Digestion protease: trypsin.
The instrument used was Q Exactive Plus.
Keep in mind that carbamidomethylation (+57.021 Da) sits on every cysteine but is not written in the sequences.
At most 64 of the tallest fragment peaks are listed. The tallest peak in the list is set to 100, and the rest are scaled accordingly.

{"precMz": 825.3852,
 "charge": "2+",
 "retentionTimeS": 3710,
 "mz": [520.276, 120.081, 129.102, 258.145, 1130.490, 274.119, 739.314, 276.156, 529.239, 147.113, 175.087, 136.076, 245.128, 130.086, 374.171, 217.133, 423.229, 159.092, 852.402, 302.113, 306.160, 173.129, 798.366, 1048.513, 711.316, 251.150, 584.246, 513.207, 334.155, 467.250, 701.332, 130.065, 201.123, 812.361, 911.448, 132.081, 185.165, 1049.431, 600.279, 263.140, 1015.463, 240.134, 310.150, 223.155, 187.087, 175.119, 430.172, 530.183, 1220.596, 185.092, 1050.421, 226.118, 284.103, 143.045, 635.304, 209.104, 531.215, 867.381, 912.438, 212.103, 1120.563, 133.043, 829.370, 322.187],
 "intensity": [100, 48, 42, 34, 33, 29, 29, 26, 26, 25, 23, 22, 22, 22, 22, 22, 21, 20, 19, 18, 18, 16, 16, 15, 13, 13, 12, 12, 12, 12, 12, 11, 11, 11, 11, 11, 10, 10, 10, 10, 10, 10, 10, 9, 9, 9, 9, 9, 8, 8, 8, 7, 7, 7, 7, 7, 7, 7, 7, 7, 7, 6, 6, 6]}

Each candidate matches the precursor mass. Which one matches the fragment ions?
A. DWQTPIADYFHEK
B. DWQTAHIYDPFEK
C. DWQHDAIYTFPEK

Pick B, DWQTAHIYDPFEK. Matching the b and y ions to the spectrum gives 6 for A, 15 for B and 7 for C.

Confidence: near certain
Peak identities: 120.081 -> imm(F) | 129.102 -> y1-H2O | 130.086 -> y1-NH3 | 136.076 -> imm(Y) | 147.113 -> y1 | 159.092 -> imm(W) | 209.104 -> int(AH) | 217.133 -> int(PF-CO) | 223.155 -> int(HI-CO) | 245.128 -> int(PF) | 251.150 -> int(HI) | 258.145 -> y2-H2O | 274.119 -> a2 | 276.156 -> y2 | 284.103 -> b2-H2O | 302.113 -> b2 | 310.150 -> int(TAH) | 322.187 -> int(AHI) | 374.171 -> int(PFE) | 430.172 -> b3 | 513.207 -> b4-H2O | 520.276 -> y4 | 529.239 -> int(HIYD) | 531.215 -> b4 | 584.246 -> b5-H2O | 635.304 -> y5 | 711.316 -> a6 | 739.314 -> b6 | 798.366 -> y6 | 852.402 -> b7 | 911.448 -> y7 | 1015.463 -> b8 | 1048.513 -> y8 | 1130.490 -> b9 | 1220.596 -> y10